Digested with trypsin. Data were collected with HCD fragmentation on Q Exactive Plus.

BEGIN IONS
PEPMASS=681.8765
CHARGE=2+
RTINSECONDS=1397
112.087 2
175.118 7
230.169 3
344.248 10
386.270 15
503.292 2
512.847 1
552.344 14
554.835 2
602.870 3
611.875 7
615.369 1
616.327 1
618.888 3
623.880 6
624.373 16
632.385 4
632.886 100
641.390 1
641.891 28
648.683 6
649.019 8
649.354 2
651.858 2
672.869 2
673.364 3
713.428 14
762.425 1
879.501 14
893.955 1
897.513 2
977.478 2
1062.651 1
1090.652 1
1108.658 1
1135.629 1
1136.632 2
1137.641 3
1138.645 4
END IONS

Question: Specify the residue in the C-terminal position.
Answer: Arginine, written R.

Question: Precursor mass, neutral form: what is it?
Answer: That works out to 1361.738 Da: (m/z − 1.00728) × 2.

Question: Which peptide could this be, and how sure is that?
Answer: {"[TMT6plex]-RPS[Phospho]PISQLR": "confident, 99%"}

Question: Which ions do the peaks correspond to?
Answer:
imm. R-NH3: 112.087
y1: 175.118
intact tag: 230.169
b1: 386.270
y4: 503.292
b3-H3PO4: 552.344
parent-H3PO4++: 632.886
parent-H2O++: 672.869
parent-NH3++: 673.364
y6: 713.428
y8-H3PO4: 879.501
y8: 977.478
b8-H3PO4: 1090.652

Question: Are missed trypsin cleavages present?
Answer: None present.

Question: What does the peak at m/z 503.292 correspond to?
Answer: You are looking at y4 at m/z 503.292, which corresponds to the last 4 residues (SQLR), charge 1+.